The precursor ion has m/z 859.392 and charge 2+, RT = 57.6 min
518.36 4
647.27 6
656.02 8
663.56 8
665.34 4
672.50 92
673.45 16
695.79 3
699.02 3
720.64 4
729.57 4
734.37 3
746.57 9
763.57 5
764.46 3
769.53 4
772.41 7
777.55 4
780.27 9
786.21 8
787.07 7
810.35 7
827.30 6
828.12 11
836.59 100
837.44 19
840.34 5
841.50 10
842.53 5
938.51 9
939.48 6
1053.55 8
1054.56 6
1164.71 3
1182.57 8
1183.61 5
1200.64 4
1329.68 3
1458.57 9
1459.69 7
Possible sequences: {"(+27.99)-YSEKEDKYEEEIK": "70%", "YS(+27.99)EKEDKYEEEIK": "15%", "other": "15%"}
Source protein: Tropomyosin alpha-4 chain (TPM4, P67936) | Species: Homo sapiens | Observed mass: 1716.769 Da
Matched peaks, assuming the first: 518.36 = y4+ | 656.02 = y10++ | 665.34 = b5+ | 780.27 = b6+ | 786.21 = b12++ | 810.35 = y6+ | 938.51 = y7+ | 939.48 = y7+ iso1 | 1053.55 = y8+ | 1182.57 = y9+ | 1200.64 = b9+ | 1329.68 = b10+ | 1458.57 = b11+ | 1459.69 = b11+ iso1

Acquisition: Material from Homo sapiens was analysed. Recorded for this sample: material: carotid atherosclerotic plaque tissue; clinical group: carotid atherosclerosis; method: SDS-PAGE in-gel tryptic digest, label-free LC-MS/MS; fraction: gel band 14. For digestion, trypsin was used. MS2 fragmentation method: CID. Fragment tolerance: 0.5 m/z.